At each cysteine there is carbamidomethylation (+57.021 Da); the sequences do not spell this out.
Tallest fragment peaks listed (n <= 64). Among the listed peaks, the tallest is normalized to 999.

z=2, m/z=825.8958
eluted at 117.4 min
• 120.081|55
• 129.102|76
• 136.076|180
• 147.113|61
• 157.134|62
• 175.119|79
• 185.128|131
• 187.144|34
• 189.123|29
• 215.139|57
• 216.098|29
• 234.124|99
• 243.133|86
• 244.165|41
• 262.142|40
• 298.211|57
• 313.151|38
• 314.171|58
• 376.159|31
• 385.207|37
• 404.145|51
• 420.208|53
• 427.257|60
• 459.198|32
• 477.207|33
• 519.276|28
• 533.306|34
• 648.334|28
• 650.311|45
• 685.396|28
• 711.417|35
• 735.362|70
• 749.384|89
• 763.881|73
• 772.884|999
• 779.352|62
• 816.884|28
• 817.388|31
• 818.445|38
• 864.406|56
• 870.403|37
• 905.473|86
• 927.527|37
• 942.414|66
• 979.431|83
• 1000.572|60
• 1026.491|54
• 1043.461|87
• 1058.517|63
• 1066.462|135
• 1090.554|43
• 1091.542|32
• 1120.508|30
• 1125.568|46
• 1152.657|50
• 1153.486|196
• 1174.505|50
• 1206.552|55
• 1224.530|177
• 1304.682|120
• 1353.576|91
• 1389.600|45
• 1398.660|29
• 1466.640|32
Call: ALLEASSDESDASSLR (almost certain, 99%)
Modifications: none
Error: +1.6 ppm
Share of listed intensity explained: 28%
Bond coverage: 11 of 15
Stretches of unproven order: A1-L2, A12-L15
Peaks accounted for:
• 120.081|55 n/a
• 129.102|76 n/a
• 136.076|180 n/a
• 147.113|61 n/a
• 157.134|62 a2
• 175.119|79 y1
• 185.128|131 b2
• 187.144|34 n/a
• 189.123|29 n/a
• 215.139|57 n/a
• 216.098|29 n/a
• 234.124|99 n/a
• 243.133|86 n/a
• 244.165|41 n/a
• 262.142|40 n/a
• 298.211|57 b3
• 313.151|38 n/a
• 314.171|58 int LEA
• 376.159|31 n/a
• 385.207|37 n/a
• 404.145|51 n/a
• 420.208|53 n/a
• 427.257|60 b4
• 459.198|32 n/a
• 477.207|33 n/a
• 519.276|28 n/a
• 533.306|34 y5
• 648.334|28 y6
• 650.311|45 n/a
• 685.396|28 n/a
• 711.417|35 n/a
• 735.362|70 y7
• 749.384|89 n/a
• 763.881|73 n/a
• 772.884|999 n/a
• 779.352|62 n/a
• 816.884|28 p-H2O^2
• 817.388|31 p-NH3^2
• 818.445|38 n/a
• 864.406|56 y8
• 870.403|37 n/a
• 905.473|86 n/a
• 927.527|37 n/a
• 942.414|66 n/a
• 979.431|83 y9
• 1000.572|60 n/a
• 1026.491|54 n/a
• 1043.461|87 n/a
• 1058.517|63 n/a
• 1066.462|135 y10
• 1090.554|43 n/a
• 1091.542|32 n/a
• 1120.508|30 n/a
• 1125.568|46 n/a
• 1152.657|50 n/a
• 1153.486|196 y11
• 1174.505|50 n/a
• 1206.552|55 n/a
• 1224.530|177 y12
• 1304.682|120 n/a
• 1353.576|91 y13
• 1389.600|45 n/a
• 1398.660|29 n/a
• 1466.640|32 n/a

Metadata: Recorded for this sample: organism: Synechococcus; treatment: cyanophage infection. The proteins underwent trypsin digestion. Run on Q Exactive, fragmented with HCD.